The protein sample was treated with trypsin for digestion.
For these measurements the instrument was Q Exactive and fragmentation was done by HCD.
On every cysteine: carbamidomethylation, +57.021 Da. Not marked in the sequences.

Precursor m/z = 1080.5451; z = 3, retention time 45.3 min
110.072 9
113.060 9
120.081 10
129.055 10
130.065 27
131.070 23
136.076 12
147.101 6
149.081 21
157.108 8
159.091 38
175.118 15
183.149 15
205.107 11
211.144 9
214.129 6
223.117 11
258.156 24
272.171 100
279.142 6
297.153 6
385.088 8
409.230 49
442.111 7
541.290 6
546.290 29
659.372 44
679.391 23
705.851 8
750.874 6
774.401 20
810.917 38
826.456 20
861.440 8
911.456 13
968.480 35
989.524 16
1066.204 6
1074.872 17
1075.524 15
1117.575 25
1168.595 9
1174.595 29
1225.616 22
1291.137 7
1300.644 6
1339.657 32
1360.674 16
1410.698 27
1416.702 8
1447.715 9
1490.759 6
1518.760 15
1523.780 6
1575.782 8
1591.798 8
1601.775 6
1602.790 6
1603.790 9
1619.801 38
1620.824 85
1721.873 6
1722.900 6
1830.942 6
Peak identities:
m/z 175.118: y1 +R
m/z 272.171: y2 +P
m/z 409.230: y3 +H
m/z 546.290: y4 +H
m/z 659.372: y5 +I
m/z 774.401: y6 +D
m/z 911.456: y7 +H
m/z 968.480: y8 +G
m/z 541.290: y9++ +L
m/z 1168.595: y10 +S
m/z 1225.616: y11 +G
m/z 1339.657: y12 +N
m/z 1410.698: y13 +A
m/z 705.851: y13++
m/z 1523.780: y14 +I
m/z 1620.824: y15 +P
m/z 810.917: y15++
m/z 1721.873: y16 +T
m/z 861.440: y16++
m/z 258.156: b2 +RT
m/z 679.391: b7
m/z 826.456: b8 +F
m/z 989.524: b9 +Y
m/z 1117.575: b10 +Q
m/z 1174.595: b11 +G
m/z 1360.674: b12 +W
m/z 1447.715: b13 +S
m/z 1518.760: b14 +A
m/z 1619.801: b15 +T
m/z 1291.137: b25++
m/z 157.108: y1-H2O
m/z 1603.790: y15-NH3
m/z 750.874: b14-H2O++
m/z 1601.775: b15-H2O
m/z 1490.759: a14
m/z 1591.798: a15
m/z 1074.872: parent-NH3+++
m/z 183.149: internal PI-CO
m/z 211.144: internal PI
m/z 110.072: imm. H
m/z 120.081: imm. F
m/z 136.076: imm. Y
m/z 159.091: imm. W
m/z 1602.790: b15-H2O M+1
Best candidate: RTPPAGVFYQGWSATPIANGSLGHDIHHPR
Match confidence: 99%
Mods: none
Chemical formula: C146H215N45O40
Precursor error: -1.2 ppm
Share of listed intensity explained: 82%